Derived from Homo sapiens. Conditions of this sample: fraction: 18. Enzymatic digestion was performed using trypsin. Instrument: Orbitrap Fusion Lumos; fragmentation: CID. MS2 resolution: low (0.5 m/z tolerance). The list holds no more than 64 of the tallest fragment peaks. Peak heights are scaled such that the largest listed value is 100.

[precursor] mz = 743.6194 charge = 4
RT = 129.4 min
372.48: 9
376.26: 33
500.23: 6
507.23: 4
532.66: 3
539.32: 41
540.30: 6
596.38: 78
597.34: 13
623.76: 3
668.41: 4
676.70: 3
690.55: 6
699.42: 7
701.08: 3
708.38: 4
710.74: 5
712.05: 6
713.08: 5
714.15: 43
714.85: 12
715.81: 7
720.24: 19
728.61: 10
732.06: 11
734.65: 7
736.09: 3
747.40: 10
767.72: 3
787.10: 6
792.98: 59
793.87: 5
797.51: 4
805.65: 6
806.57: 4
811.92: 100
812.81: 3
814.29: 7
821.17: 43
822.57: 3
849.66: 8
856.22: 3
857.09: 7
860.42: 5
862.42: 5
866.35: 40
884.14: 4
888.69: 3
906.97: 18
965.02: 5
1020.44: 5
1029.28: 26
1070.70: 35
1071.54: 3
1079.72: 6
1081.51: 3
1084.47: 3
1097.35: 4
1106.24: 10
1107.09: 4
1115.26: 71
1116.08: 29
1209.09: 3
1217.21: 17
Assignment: [+229.1629]-TFFPEYTHQLFGDDETAFGYK[+229.1629]
Confidence in the match: 99%
Modifications: a TMT 6/10/11-plex tag on the N-terminus and a TMT 6/10/11-plex tag on K21 | Mass error: +0.1 ppm | Explained intensity: 55% | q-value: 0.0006 | Source protein: Histone acetyltransferase type B catalytic subunit (HAT1, O14929) | Location: 50-70
Labelled peaks: 376.26 is y1 | 539.32 is y2 | 596.38 is y3 | 372.48 is y4(2+) | 860.42 is y13(2+) | 747.40 is b10(2+) | 821.17 is b11(2+) | 849.66 is b12(2+) | 906.97 is b13(2+) | 1029.28 is b15(2+) | 1115.26 is b17(2+) | 1217.21 is b19(2+) | 811.92 is b11-H2O(2+) | 1070.70 is b16-H2O(2+) | 1106.24 is b17-H2O(2+) | 540.30 is y2 M+1